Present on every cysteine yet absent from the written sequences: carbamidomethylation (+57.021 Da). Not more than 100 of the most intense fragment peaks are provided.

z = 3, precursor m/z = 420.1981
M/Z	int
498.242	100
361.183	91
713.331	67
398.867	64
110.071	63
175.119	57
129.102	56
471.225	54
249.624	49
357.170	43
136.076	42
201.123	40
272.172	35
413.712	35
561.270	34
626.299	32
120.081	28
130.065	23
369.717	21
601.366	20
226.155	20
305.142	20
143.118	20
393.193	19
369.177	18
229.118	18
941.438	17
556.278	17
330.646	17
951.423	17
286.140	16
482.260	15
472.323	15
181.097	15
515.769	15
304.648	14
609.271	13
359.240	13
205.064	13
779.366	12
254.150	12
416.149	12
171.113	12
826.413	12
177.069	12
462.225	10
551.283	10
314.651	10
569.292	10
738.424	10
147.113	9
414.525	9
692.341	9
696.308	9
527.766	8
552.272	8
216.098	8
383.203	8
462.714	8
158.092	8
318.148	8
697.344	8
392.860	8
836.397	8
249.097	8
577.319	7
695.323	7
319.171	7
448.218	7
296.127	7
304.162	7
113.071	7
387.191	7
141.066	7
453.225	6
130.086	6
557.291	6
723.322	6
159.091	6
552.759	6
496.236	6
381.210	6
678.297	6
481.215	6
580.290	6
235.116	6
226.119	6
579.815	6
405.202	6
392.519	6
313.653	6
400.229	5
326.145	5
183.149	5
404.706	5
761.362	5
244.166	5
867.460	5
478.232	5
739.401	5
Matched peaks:
175.119 → y(1)
304.162 → y(2)
361.183 → y(3)
181.097 → y(3)++
498.242 → y(4)
249.624 → y(4)++
626.299 → y(5)
313.653 → y(5)++
713.331 → y(6)
357.170 → y(6)++
826.413 → y(7)
413.712 → y(7)++
941.438 → y(8)
471.225 → y(8)++
527.766 → y(9)++
556.278 → y(10)++
205.064 → b(2)
318.148 → b(3)
158.092 → y(1)-NH3
481.215 → y(4)-NH3
609.271 → y(5)-NH3
304.648 → y(5)-H2O++
305.142 → y(5)-NH3++
695.323 → y(6)-H2O
696.308 → y(6)-NH3
404.706 → y(7)-H2O++
405.202 → y(7)-NH3++
462.714 → y(8)-NH3++
141.066 → b(2)-CH4SO
254.150 → b(3)-CH4SO
369.177 → b(4)-CH4SO
482.260 → b(5)-CH4SO
569.292 → b(6)-CH4SO
177.069 → a(2)
398.867 → precursor-CH4SO+++
414.525 → precursor-NH3+++
143.118 → GL-CO internal
171.113 → GL internal
201.123 → LS internal
216.098 → SQ internal
229.118 → LD internal
286.140 → GLD internal
110.071 → H immonium
Possible sequences:
- M(ox)GLDLSQHGER: 99%
Elemental formula: C50H83N17O19S; Share of listed intensity explained: 61%; Bonds covered: 10 of 10; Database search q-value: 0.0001; Precursor neutral mass: 1257.572 Da; Residues whose order the peaks leave open: none

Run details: Digestion of the proteins employed trypsin. For these measurements the instrument was LTQ Orbitrap and fragmentation was done by HCD.